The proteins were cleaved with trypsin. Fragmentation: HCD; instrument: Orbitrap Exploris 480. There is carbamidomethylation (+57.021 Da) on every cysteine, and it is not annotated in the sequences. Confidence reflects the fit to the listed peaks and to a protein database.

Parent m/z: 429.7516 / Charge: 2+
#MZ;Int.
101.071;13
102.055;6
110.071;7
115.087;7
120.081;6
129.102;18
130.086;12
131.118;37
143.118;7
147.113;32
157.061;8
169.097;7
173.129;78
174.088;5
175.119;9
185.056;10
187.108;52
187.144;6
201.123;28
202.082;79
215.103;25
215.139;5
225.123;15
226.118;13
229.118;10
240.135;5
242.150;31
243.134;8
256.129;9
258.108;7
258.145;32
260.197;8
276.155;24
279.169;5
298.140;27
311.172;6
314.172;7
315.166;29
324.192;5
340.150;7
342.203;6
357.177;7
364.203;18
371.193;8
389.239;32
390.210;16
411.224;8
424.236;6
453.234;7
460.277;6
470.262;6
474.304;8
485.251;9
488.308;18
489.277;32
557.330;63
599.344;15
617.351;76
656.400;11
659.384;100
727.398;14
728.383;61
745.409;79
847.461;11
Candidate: IQEVLEK, probability 0.65 or LQEVLEK, probability 0.30
The sequence fits with Ile and with Leu.
Interpreted peaks, taking the likeliest candidate:
y6: 745.409
y5: 617.351
y6-NH3: 728.383
y2-H2O: 258.145
y3: 389.239
y1: 147.113
b2: 242.150
y2: 276.155
y1-H2O: 129.102
y6-H2O++: 364.203
y4: 488.308
y5-H2O: 599.344
b2-NH3: 225.123
y6-H2O: 727.398
imm. Q: 101.071
y1-NH3: 130.086
b3: 371.193
internal-QEV: 357.177
b4-NH3: 453.234
b4: 470.262
internal-EVL: 342.203
imm. E: 102.055
internal-EVL-H2O: 324.192